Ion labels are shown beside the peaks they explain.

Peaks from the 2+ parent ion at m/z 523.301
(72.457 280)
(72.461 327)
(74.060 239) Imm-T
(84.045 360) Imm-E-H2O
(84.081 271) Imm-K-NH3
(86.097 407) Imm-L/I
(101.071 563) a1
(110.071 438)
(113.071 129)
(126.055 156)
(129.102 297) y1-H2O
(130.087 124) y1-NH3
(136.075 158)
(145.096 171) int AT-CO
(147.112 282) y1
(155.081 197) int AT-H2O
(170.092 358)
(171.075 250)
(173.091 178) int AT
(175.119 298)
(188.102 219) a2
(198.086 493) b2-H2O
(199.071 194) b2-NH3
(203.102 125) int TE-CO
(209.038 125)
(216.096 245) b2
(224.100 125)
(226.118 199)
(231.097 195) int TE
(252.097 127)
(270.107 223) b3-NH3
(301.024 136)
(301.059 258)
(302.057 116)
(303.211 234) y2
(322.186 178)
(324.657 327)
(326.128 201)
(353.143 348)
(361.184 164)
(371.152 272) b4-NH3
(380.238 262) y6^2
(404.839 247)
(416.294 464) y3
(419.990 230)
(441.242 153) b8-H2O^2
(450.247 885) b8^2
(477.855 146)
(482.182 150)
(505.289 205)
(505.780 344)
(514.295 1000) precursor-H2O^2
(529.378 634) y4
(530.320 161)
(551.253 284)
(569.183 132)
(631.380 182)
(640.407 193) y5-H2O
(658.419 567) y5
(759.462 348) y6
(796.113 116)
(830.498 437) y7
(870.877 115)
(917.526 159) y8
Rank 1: QSATEIIRK [99%]
Chemical formula: C44H80N14O15
Intensity explained: 60%
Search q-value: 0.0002
From protein: HEAT repeat domain-containing protein (NITMOv2_4495, A0A0K2GJ17)
Location: 178-186
Organism: Nitrospira moscoviensis
Measured neutral mass: 1044.587 Da

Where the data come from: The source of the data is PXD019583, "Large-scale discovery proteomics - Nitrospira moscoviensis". Sampled organism(s): Nitrospira moscoviensis. The peptides come from proteins digested with trypsin. Mass spectrometer used: Q Exactive.